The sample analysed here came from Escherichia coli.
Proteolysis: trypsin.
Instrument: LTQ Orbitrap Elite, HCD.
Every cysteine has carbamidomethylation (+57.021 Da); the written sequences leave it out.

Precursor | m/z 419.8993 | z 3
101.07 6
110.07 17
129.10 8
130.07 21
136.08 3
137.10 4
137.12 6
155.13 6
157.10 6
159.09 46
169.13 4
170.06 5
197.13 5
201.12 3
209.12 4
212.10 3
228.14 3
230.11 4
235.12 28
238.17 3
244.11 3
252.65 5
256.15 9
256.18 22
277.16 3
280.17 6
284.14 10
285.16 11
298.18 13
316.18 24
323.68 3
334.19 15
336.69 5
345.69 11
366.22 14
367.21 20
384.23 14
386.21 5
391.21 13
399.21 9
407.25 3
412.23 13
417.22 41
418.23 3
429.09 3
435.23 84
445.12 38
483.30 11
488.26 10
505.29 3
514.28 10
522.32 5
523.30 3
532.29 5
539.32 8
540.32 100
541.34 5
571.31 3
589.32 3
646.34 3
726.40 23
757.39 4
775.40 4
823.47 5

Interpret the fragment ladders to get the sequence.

The precursor at m/z 419.8993, charge 3+, has a neutral mass of 1256.676 Da.

y-ion ladder, read starting at the C-terminus, from H2O plus a proton (19.018):
y1 155.13: +136.11 = K(+8.01)
y2 256.18: +101.05 = T
y3 384.23: +128.05 = Q
y4 483.30: +99.07 = V
y5 540.32: +57.02 = G
y6 726.40: +186.08 = W
Subtract the last y ion from the whole peptide (MH+): 531.28 = an open gap

From a start of one proton (1.007), the b ions read from the N-terminal end:
b2 235.12: +234.11 = a gap that could be A + Y, or F + S, or H + P
b3 334.19: +99.07 = V
b4 435.23: +101.04 = T
b5 532.29: +97.06 = P

The steps fix <gap 234.11>VTPWGVQTK(+8.01), where a mass stands for residues that they leave open.

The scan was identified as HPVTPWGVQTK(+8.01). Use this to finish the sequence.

Gap 234.11 -> HP (234.112)
The whole peptide comes to 1256.676 Da, against 1256.676 measured.

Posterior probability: 0.99
What each peak is:
* 155.13 = y1
* 256.18 = y2
* 384.23 = y3
* 483.30 = y4
* 540.32 = y5
* 726.40 = y6
* 412.23 = y7++
* 235.12 = b2
* 334.19 = b3
* 435.23 = b4
* 532.29 = b5
* 137.12 = y1-H2O
* 238.17 = y2-H2O
* 366.22 = y3-H2O
* 367.21 = y3-NH3
* 523.30 = y5-NH3
* 316.18 = b3-H2O
* 417.22 = b4-H2O
* 209.12 = b4-H2O++
* 514.28 = b5-H2O
* 129.10 = int. GV-CO
* 157.10 = int. GV
* 169.13 = int. PV-CO
* 197.13 = int. PV
* 201.12 = int. VT
* 212.10 = int. QT-H2O
* 228.14 = int. VQ
* 230.11 = int. QT
* 244.11 = int. WG
* 256.15 = int. PW-CO
* 280.17 = int. PVT-H2O
* 284.14 = int. PW
* 285.16 = int. GVQ
* 298.18 = int. PVT
* 101.07 = imm(Q)
* 110.07 = imm(H)
* 159.09 = imm(W)